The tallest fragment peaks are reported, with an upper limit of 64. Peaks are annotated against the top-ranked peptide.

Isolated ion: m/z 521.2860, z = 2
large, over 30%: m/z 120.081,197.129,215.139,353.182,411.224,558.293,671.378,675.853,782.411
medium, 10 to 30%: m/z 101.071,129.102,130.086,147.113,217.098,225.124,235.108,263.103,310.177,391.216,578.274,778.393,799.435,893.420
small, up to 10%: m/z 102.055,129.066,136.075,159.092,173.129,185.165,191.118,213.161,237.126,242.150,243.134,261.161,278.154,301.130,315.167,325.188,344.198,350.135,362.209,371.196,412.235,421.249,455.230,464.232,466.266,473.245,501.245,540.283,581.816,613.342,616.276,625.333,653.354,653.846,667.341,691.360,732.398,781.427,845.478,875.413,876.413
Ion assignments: 101.071 (immonium Q); 102.055 (a1); 120.081 (immonium F); 129.102 (y1-H2O); 130.086 (y1-NH3); 136.075 (immonium Y); 147.113 (y1); 215.139 (a2); 225.124 (b2-H2O); 242.150 (internal-LQ); 243.134 (b2); 261.161 (internal-LF); 310.177 (y2); 344.198 (internal-LFT-H2O); 353.182 (b3-H2O); 362.209 (internal-LFT); 371.196 (b3); 391.216 (y6-H2O++); 411.224 (y3); 466.266 (b4-H2O); 540.283 (y4-H2O); 558.293 (y4); 671.378 (y5); 732.398 (b6); 781.427 (y6-H2O); 782.411 (y6-NH3); 799.435 (y6)
Putative peptide: ELQLFTYK - 0.99
Modifications: none; Chemical formula: C50H76N10O14; Calculated mass: 1040.5542 Da; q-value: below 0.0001; Taxon: Cellulophaga lytica

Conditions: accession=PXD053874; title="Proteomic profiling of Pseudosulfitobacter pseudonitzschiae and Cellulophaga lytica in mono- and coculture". Organisms in this study: Cellulophaga lytica and Pseudosulfitobacter pseudonitzschiae. Experimental condition: material: cells from agar colonies; medium: RMAR agar (1.2% agar). Peptides were generated by digestion with trypsin. Setup: Orbitrap Exploris 480, HCD.